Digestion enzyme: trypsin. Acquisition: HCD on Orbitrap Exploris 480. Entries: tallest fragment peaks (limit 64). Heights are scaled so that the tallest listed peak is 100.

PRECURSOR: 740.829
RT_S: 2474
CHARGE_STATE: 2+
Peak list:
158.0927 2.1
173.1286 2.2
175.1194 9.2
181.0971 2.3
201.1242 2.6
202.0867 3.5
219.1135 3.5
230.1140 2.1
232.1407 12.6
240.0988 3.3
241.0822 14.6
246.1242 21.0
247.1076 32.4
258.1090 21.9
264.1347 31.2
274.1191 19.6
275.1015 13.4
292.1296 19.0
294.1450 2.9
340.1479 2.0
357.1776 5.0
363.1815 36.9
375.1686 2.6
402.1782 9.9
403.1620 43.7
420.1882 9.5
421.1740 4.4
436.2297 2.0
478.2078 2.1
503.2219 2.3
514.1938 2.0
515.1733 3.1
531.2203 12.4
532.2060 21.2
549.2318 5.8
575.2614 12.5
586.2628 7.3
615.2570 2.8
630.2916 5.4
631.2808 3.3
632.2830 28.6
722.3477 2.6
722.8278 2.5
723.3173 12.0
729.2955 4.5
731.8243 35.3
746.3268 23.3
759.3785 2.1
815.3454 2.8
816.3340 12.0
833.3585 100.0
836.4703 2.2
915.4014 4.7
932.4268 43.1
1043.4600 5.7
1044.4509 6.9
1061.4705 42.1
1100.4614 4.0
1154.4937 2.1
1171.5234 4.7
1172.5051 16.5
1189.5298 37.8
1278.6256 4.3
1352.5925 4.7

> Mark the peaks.
- y1 +R, 175.1194
- y2 +G, 232.1407
- y3 +M, 363.1815
- y4 +D, 478.2078
- y5 +P, 575.2614
- y6 +G, 632.2830
- y7 +N, 746.3268
- y8 +S, 833.3585
- y9 +V, 932.4268
- y10 +E, 1061.4705
- y11 +Q, 1189.5298
- y12 +Y, 1352.5925
- b2 +QY, 292.1296
- b3 +Q, 420.1882
- b4 +E, 549.2318
- y1-NH3, 158.0927
- y6-NH3, 615.2570
- y7-NH3, 729.2955
- y8-H2O, 815.3454
- y8-NH3, 816.3340
- y9-NH3, 915.4014
- y10-H2O, 1043.4600
- y10-NH3, 1044.4509
- y11-H2O, 1171.5234
- y11-NH3, 1172.5051
- y11-H2O²⁺, 586.2628
- b2-H2O, 274.1191
- b2-NH3, 275.1015
- b3-H2O, 402.1782
- b3-NH3, 403.1620
- b4-H2O, 531.2203
- b4-NH3, 532.2060
- b5-H2O, 630.2916
- b10-H2O, 1100.4614
- a2, 264.1347
- prec-H2O²⁺, 731.8243
- int(QE-CO), 230.1140
- int(QE-H2O), 240.0988
- int(QE), 258.1090
- int(QEV), 357.1776
- int(YQE), 421.1740

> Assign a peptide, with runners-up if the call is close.
- QYQEVSNGPDMGR | 0.99

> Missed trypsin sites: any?
No site was missed.

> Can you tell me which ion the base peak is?
Identity of m/z 833.3585: y8 - the last 8 residues (SNGPDMGR), charge 1+.

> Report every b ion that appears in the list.
b2, b3 and b4.